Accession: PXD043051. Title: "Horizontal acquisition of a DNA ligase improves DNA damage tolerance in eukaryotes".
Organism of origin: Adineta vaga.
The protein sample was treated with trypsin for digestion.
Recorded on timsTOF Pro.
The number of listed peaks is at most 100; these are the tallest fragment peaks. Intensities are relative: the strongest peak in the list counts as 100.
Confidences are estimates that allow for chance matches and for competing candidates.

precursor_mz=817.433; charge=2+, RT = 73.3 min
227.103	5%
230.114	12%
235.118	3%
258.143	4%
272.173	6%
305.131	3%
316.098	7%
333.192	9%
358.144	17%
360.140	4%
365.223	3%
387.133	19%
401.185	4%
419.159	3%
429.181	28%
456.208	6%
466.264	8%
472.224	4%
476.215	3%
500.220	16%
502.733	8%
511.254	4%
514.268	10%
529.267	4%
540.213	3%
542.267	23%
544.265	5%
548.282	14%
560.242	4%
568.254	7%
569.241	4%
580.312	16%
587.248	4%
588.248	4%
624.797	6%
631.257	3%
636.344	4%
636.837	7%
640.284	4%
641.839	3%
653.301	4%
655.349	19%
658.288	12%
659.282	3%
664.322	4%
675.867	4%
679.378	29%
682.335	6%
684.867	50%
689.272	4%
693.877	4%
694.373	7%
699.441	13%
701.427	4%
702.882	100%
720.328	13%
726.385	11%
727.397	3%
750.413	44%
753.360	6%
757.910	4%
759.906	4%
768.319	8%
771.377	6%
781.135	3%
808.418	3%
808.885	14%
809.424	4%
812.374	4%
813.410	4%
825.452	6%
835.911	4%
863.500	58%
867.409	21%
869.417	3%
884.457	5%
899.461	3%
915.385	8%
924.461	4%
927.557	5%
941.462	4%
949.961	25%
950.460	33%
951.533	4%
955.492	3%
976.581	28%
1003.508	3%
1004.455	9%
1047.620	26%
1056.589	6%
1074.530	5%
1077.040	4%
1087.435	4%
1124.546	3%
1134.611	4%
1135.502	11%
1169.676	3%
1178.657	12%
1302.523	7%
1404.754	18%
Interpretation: TQPEMAILAVNTFAK
How sure: almost certain, 99%
Modifications: none
Calculated mass: 1632.8545 Da
Share of listed intensity explained: 50%
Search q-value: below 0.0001
Annotated peaks: 365.223 y(3)+ | 466.264 y(4)+ | 580.312 y(5)+ | 679.378 y(6)+ | 750.413 y(7)+ | 863.500 y(8)+ | 976.581 y(9)+ | 1047.620 y(10)+ | 1178.657 y(11)+ | 1404.754 y(13)+ | 702.882 y(13)++ | 230.114 b(2)+ | 456.208 b(4)+ | 587.248 b(5)+ | 658.288 b(6)+ | 771.377 b(7)+ | 884.457 b(8)+ | 955.492 b(9)+ | 693.877 y(13)-H2O++ | 694.373 y(13)-NH3++ | 757.910 y(14)-H2O++ | 569.241 b(5)-H2O+ | 640.284 b(6)-H2O+ | 753.360 b(7)-H2O+ | 808.418 precursor-H2O++ | 227.103 int(PE) | 358.144 int(PEM) | 429.181 int(PEMA) | 542.267 int(PEMAI) | 655.349 int(PEMAIL)